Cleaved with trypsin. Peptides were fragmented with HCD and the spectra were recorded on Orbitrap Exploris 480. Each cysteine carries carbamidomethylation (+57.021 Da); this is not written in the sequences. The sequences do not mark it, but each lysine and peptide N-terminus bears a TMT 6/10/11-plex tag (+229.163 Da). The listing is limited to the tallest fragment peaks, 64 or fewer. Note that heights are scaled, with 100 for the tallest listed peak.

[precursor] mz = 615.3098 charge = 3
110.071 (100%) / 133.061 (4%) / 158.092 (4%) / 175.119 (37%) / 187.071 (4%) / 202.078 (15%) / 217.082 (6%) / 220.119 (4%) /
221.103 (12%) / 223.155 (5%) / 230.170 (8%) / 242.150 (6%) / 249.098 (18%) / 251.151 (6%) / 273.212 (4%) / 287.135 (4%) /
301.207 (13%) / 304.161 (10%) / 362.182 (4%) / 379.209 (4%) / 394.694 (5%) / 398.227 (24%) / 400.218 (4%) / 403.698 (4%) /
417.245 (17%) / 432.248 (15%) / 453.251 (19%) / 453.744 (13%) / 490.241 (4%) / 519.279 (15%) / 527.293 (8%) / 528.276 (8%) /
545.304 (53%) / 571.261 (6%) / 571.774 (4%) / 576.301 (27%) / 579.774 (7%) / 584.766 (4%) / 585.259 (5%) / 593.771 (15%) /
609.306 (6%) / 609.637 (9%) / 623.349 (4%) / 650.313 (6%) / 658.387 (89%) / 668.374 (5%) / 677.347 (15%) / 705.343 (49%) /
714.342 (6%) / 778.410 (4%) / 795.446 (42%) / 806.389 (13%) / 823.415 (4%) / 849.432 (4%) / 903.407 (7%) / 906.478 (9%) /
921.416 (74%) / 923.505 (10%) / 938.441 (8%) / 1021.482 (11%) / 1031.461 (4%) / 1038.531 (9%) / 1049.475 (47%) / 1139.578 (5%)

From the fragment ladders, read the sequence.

The uncharged mass of the precursor at m/z 615.3098 (3+) is 1842.908 Da.

The y-ion series, read from the C-terminus, with a start of 19.018 (water plus a proton):
y1 175.119: +156.101 = R
y2 304.161: +129.042 = E
y3 417.245: +113.084 = L/I
y4 545.304: +128.059 = Q
y5 658.387: +113.083 = L/I
y6 795.446: +137.059 = H
y7 923.505: +128.059 = Q
y8 1038.531: +115.026 = D
y9 1139.578: +101.047 = T
The gap from the last y ion to the whole peptide (MH+) is 704.34, which corresponds to residues not identified by this step

b-ion series, N-terminus onward, starting at 1.007 (a proton):
b1 301.207: +300.200 = A with the terminal +229.16
b2 432.248: +131.041 = M
b3 519.279: +87.031 = S
b4 576.301: +57.022 = G
b5 705.343: +129.042 = E
b6 806.389: +101.046 = T
b7 921.416: +115.027 = D
b8 1049.475: +128.059 = Q

The matched sequence, AMSGETDQHLQLER, has a theoretical mass of 1842.910 Da. The masses do not tell L from I, so that choice is not read from the ladders.

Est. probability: 0.99
Peak assignments:
- y1, 175.119
- y2, 304.161
- y3, 417.245
- y4, 545.304
- y5, 658.387
- y6, 795.446
- y6(2+), 398.227
- y7, 923.505
- y8, 1038.531
- y9, 1139.578
- b1, 301.207
- b2, 432.248
- b3, 519.279
- b4, 576.301
- b5, 705.343
- b6, 806.389
- b7, 921.416
- b8, 1049.475
- b9(2+), 593.771
- b10(2+), 650.313
- b11(2+), 714.342
- y1-NH3, 158.092
- y2-NH3, 287.135
- y3-NH3, 400.218
- y4-H2O, 527.293
- y4-NH3, 528.276
- y7-NH3, 906.478
- y7-H2O(2+), 453.251
- y7-NH3(2+), 453.744
- b7-H2O, 903.407
- b8-H2O, 1031.461
- b9-H2O(2+), 584.766
- b9-NH3(2+), 585.259
- a1, 273.212
- a5, 677.347
- a8, 1021.482
- parent-H2O(3+), 609.306
- parent-NH3(3+), 609.637
- internal GE, 187.071
- internal TD, 217.082
- internal HL-CO, 223.155
- internal LQ, 242.150
- internal HL, 251.151
- internal QHL, 379.209
- immonium H, 110.071
- whole tag, 230.170